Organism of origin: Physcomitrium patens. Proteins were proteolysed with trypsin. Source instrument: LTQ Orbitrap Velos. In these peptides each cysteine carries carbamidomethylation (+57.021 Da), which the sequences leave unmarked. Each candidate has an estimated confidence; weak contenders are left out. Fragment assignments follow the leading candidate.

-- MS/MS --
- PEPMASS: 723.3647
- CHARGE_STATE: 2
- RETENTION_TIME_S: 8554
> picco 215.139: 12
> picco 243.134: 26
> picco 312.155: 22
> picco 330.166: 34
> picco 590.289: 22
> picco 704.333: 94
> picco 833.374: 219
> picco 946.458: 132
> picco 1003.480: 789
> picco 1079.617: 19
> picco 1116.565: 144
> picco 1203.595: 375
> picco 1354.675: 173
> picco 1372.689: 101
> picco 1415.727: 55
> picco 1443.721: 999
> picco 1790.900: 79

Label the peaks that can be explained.
1003.480 y9, 1203.595 y11, 833.374 y7, 1116.565 y10, 946.458 y8, 704.333 y6, 330.166 b3, 243.134 b2, 312.155 b3-H2O, 590.289 y5, 215.139 a2

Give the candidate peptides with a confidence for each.
1. LESIGLENTEANR, 0.99